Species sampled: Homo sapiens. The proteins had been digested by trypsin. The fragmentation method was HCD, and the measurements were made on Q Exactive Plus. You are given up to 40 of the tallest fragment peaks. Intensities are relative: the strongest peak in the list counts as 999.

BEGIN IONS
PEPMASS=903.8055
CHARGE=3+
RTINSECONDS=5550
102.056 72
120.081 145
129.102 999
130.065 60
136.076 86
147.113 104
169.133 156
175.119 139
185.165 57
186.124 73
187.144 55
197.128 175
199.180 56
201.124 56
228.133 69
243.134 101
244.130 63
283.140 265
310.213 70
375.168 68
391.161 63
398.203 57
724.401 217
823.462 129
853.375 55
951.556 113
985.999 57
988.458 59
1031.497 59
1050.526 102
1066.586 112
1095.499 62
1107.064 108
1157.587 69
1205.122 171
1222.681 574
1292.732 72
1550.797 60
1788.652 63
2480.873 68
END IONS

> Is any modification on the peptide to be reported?
None to report.

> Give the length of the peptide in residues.
23 residues long.

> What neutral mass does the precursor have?
2708.395 Da, i.e. (m/z − 1.00728) × 3.

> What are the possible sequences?
1. DGKPVIEYQEEELLDKVYSSVLR | 0.98

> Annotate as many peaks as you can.
102.056 -> immonium E, 136.076 -> immonium Y, 175.119 -> y1+, 283.140 -> b3-H2O+, 310.213 -> internal PVI, 398.203 -> b4+, 724.401 -> y6+, 823.462 -> y7+, 951.556 -> y8+, 985.999 -> y16++, 1050.526 -> y17++, 1066.586 -> y9+, 1107.064 -> y18++, 1205.122 -> y20++, 1292.732 -> y11+

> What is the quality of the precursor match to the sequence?
m/z (calc) = 903.8042; error = +1.4 ppm.

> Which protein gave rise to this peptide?
Vacuolar fusion protein CCZ1 homolog (CCZ1, P86791), residues 117 to 139.